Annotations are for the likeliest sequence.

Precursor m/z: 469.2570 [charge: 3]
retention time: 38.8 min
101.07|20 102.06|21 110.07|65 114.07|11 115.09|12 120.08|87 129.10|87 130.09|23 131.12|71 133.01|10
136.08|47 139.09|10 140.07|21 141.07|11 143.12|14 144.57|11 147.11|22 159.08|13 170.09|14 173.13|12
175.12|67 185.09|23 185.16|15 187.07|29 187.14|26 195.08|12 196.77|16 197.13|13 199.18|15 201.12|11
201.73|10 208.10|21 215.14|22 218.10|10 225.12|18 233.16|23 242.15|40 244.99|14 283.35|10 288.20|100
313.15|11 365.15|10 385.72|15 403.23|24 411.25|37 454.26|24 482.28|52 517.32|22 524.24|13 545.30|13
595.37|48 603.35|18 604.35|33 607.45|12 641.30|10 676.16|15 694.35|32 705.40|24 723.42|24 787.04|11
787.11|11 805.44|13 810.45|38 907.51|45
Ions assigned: 175.12 y1+ +R, 288.20 y2+ +L, 403.23 y3+ +D, 603.35 y5+ +SL, 805.44 y7+ +TT, 215.14 b2+ +LT, 197.13 b2-H2O+, 187.14 a2+, 102.06 imm(E)
Proposed sequence: LTEKETTSLDLR (confident, 99%)
PTMs: none
Elemental formula: C59H104N16O23
Theoretical neutral mass: 1404.7460 Da
Intensity explained: 19%
Bonds covered: 6 of 11
Protein: Desmoplakin a (LOC127373778, A0A8C4HWH1)
Protein positions: 800-811
Species: Dicentrarchus labrax

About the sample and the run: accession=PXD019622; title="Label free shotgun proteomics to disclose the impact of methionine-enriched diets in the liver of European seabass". The analysed material came from Dicentrarchus labrax. The sample: material: liver; time: 85 days of feeding. The enzyme used for digestion was trypsin. The mass spectrometer used for acquisition was Q Exactive.